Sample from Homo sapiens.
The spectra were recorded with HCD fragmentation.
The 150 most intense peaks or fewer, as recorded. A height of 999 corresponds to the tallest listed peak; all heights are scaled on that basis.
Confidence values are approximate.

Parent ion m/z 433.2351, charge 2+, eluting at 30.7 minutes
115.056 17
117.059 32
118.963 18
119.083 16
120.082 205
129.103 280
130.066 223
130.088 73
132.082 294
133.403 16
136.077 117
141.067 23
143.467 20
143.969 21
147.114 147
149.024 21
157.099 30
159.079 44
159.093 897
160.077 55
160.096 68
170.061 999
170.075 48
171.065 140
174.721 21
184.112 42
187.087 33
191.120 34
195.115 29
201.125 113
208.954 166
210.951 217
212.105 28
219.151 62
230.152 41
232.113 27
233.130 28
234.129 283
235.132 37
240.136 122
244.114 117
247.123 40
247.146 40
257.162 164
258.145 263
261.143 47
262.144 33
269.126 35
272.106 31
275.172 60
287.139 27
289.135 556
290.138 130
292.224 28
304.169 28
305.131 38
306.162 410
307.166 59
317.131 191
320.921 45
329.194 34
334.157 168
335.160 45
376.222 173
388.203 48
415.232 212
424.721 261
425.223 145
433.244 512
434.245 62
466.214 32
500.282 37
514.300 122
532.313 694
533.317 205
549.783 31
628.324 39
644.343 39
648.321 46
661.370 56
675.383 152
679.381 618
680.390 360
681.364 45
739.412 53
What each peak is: 147.114 (y1), 275.172 (y2), 376.222 (y3), 532.313 (y5), 679.381 (y6), 334.157 (b2), 129.103 (y1-H2O), 130.088 (y1-NH3), 257.162 (y2-H2O), 258.145 (y2-NH3), 415.232 (y4-H2O), 514.300 (y5-H2O), 661.370 (y6-H2O), 306.162 (a2), 424.721 (prec-NH3++), 141.067 (int(GT-H2O)), 157.099 (int(VG)), 159.079 (int(GT)), 219.151 (int(FV-CO)), 247.146 (int(FV)), 269.126 (int(GTQ-H2O)), 287.139 (int(GTQ)), 304.169 (int(FVG)), 120.082 (Imm-F), 159.093 (Imm-W), 160.096 (Imm-W isotope), 307.166 (a2 isotope), 335.160 (b2 isotope), 425.223 (prec-NH3++ isotope), 533.317 (y5 isotope), 680.390 (y6 isotope)
Shortlist:
1. WFVGTQK (almost certain, 99%)
Modifications: none
Formula: C42H60N10O10
Intensity explained: 51%
Protein match: Germ cell-specific gene 1 protein (GSG1, Q2KHT4)
Protein positions: 38-44
Organism: Homo sapiens
Residues the ladder does not order: V3-G4